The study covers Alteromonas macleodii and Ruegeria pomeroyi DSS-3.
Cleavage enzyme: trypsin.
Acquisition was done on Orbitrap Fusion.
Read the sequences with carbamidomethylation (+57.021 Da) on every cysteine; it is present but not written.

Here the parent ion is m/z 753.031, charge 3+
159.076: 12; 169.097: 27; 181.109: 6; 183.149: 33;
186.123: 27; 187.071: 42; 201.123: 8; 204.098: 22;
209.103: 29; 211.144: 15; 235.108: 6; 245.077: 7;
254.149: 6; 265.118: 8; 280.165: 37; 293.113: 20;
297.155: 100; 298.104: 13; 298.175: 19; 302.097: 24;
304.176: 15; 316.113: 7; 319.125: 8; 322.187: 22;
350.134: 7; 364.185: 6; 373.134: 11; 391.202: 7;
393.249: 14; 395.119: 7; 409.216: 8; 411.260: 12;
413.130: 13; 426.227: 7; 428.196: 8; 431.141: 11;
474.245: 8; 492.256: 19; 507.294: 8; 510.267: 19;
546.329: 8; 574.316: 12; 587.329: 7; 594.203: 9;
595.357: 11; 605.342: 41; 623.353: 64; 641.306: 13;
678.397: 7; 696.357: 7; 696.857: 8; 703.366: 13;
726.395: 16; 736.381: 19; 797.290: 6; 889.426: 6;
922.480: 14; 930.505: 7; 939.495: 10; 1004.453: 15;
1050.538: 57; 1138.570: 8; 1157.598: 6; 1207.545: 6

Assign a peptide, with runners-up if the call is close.
HAISTIMPAQPISLYEGEDAN - secure

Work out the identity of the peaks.
204.098 [y2], 319.125 [y3], 797.290 [y7], 1207.545 [y11], 209.103 [b2], 322.187 [b3], 409.216 [b4], 510.267 [b5], 623.353 [b6], 426.227 [b8++], 922.480 [b9], 1050.538 [b10], 187.071 [y2-NH3], 302.097 [y3-NH3], 431.141 [y4-NH3], 304.176 [b3-H2O], 492.256 [b5-H2O], 605.342 [b6-H2O], 736.381 [b7-H2O], 181.109 [a2], 595.357 [a6], 169.097 [int PA], 183.149 [int PI-CO], 201.123 [int IS], 211.144 [int PI], 245.077 [int ED], 265.118 [int YE-CO], 280.165 [int PIS-H2O], 293.113 [int YE], 297.155 [int PAQ], 298.104 [int EGE-H2O], 298.175 [int PIS], 316.113 [int EGE], 350.134 [int YEG], 364.185 [int SLY], 373.134 [int GEDA], 411.260 [int PISL], 428.196 [int MPAQ], 507.294 [int PAQPI], 703.366 [int PISLYE]

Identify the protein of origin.
RNA-binding protein Hfq (hfq, Q5LRP4, Ruegeria pomeroyi), residues 59 to 79.

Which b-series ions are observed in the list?
b2, b3, b4, b5, b6, b8, b9 and b10.

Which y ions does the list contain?
y2, y3, y7 and y11.